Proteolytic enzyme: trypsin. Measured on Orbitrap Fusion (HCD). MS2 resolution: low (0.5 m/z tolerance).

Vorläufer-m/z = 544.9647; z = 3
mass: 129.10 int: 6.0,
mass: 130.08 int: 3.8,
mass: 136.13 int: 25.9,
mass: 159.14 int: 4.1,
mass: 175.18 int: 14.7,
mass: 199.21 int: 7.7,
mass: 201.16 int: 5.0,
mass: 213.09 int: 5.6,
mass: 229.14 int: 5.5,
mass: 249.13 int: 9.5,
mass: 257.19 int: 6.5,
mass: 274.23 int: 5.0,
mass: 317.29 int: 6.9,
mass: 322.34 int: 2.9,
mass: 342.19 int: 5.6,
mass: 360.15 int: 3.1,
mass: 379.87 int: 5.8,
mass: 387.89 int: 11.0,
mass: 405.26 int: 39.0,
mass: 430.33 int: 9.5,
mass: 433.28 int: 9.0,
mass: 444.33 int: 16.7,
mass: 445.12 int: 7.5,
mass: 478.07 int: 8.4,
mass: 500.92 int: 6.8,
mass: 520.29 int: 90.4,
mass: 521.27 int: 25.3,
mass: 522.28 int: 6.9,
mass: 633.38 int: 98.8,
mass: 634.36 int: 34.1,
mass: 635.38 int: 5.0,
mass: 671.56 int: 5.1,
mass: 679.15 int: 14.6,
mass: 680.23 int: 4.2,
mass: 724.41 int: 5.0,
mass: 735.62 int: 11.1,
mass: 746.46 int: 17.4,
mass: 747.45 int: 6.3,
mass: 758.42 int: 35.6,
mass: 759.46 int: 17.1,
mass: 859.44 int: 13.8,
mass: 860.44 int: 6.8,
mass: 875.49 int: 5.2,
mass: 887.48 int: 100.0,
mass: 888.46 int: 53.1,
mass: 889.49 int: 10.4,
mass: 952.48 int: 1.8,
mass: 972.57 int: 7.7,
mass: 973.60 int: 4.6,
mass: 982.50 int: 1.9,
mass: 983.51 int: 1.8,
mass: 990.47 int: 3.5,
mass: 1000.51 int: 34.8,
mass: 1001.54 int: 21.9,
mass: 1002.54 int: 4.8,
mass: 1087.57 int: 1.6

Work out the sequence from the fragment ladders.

Since the precursor at m/z 544.9647 has charge 3+, its neutral mass is 1631.872 Da.

The y series is read from the C-terminus and starts from water plus a proton (19.018):
y1 175.18: +156.16 = R
y2 274.23: +99.05 = V
y3 405.26: +131.03 = M
y4 520.29: +115.03 = D
y5 633.38: +113.09 = L/I
y6 746.46: +113.08 = L/I
y7 875.49: +129.03 = E
y8 990.47: +114.98 = D
y9 1087.57: +97.10 = P
Gap from the last y ion to MH+: 545.31 = an open gap

Starting from a proton (1.007), the b series reads from the N-terminus:
b 433.28: +432.27 = an open gap
b 758.42: +325.14 = an open gap
b 887.48: +129.06 = E
b 1000.51: +113.03 = L/I

Across the two ladders, b 433.28 to the complement of y 1087.57: 113.04 = L/I

Reading, N- to C-terminus: (432.27 Da)LPDELLDMVR (unresolved stretches are given as masses). Any L could be I.

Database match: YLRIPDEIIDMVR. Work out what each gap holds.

YLR accounts for the 432.27 gap (calc. 432.249).
Calculated mass 1631.871 Da; observed 1631.872 Da.

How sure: firm
Marked peaks: 887.48 -> b7 | 633.38 -> y5 | 520.29 -> y4 | 888.46 -> b7 isotope | 405.26 -> y3 | 758.42 -> b6 | 1000.51 -> b8 | 634.36 -> y5 isotope | 136.13 -> Imm-Y | 521.27 -> y4 isotope | 1001.54 -> b8 isotope | 746.46 -> y6 | 759.46 -> b6 isotope | 444.33 -> b7^2 | 175.18 -> y1 | 679.15 -> y11^2 | 735.62 -> y12^2 | 249.13 -> a2 | 433.28 -> b3 | 317.29 -> y5^2 | 500.92 -> b8^2 | 257.19 -> y2-NH3 | 747.45 -> y6 isotope | 379.87 -> b6^2 | 875.49 -> y7 | 671.56 -> b11-H2O^2 | 274.23 -> y2 | 990.47 -> y8 | 322.34 -> b5^2 | 1087.57 -> y9